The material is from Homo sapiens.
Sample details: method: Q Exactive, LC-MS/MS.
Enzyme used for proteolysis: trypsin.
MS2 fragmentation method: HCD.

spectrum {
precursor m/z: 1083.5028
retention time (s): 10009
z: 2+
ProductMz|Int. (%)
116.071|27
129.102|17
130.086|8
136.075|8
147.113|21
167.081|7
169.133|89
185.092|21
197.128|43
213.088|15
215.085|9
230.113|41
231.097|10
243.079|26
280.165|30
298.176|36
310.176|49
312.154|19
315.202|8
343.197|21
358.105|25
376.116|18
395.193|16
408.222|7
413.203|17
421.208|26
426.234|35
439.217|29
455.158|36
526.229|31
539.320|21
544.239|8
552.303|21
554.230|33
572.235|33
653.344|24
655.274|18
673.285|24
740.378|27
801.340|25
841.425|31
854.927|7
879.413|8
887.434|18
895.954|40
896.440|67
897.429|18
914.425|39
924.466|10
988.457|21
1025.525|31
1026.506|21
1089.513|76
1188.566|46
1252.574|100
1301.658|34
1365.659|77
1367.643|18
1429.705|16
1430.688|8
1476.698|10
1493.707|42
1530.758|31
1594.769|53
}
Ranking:
* EMDPVTQLYTM[+15.9949]TSTLEYK, high, 99%
Modifications: oxidation on M11
Precursor mass error: +0.1 ppm
From protein: CD166 antigen (ALCAM, Q13740)
Protein positions: 191-208
Order not shown by the fragments: E1-D3, P4-V5
Fragment ions: 129.102 y1-H2O; 130.086 y1-NH3; 136.075 immonium Y; 147.113 y1; 169.133 int(PV-CO); 185.092 int(DP-CO); 197.128 int(PV); 213.088 int(DP); 230.113 int(TQ); 243.079 b2-H2O; 280.165 int(PVT-H2O); 298.176 int(PVT); 310.176 y2; 312.154 int(DPV); 343.197 int(TQL); 358.105 b3-H2O; 376.116 b3; 413.203 int(DPVT); 421.208 y3-H2O; 426.234 int(PVTQ); 439.217 y3; 455.158 b4-H2O; 539.320 int(PVTQL); 544.239 a5; 552.303 y4; 554.230 b5-H2O; 572.235 b5; 653.344 y5; 655.274 b6-H2O; 673.285 b6; 740.378 y6; 801.340 b7; 841.425 y7; 887.434 y15-NH3++; 895.954 y15++; 914.425 b8; 924.466 y8-CH4SO; 988.457 y8; 1089.513 y9; 1252.574 y10; 1301.658 y11-CH4SO; 1365.659 y11; 1476.698 y12-NH3; 1493.707 y12; 1530.758 y13-CH4SO; 1594.769 y13